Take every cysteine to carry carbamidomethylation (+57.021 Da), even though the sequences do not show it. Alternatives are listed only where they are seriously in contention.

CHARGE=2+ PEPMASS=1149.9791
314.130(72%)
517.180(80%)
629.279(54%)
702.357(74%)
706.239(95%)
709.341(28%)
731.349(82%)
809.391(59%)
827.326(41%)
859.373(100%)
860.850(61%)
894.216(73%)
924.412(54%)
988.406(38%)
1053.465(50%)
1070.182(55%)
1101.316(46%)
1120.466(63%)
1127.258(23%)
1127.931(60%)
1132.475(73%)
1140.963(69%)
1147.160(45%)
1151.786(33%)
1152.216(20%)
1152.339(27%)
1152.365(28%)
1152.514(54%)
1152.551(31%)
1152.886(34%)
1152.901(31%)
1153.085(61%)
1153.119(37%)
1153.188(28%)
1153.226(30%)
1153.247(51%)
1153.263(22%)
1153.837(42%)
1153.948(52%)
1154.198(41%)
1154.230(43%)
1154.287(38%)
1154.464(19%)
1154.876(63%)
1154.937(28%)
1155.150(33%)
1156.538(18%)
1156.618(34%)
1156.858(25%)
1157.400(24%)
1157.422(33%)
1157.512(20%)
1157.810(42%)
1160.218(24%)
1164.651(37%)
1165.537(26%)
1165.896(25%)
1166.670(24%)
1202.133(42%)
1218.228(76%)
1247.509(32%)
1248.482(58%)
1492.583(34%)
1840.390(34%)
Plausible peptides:
- SVEREEEEEEEDTETTETK | probable, 90%
Theoretical neutral mass: 2297.9507 Da; Precursor mass error: -3.1 ppm; Matched intensity: 15%; Backbone bonds with an ion: 6 of 18; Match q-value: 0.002; Protein match: Cilia- and flagella-associated protein 251 (Cfap251, E9Q743); Protein's organism: Mus musculus; Residues the ladder does not order: S1-E7, T13-E14, T15-K19
Assigned peaks: 809.391 y7+, 924.412 y8+, 1053.465 y9+, 859.373 b7+, 988.406 b8+, 860.850 b14++, 1140.963 prec-H2O++

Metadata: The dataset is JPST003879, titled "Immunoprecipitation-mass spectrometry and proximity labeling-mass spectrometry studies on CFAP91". Taxon: Mus musculus. Sample conditions: method: nanoLC-MS/MS, timsTOF Pro. Peptides were produced with trypsin as the protease.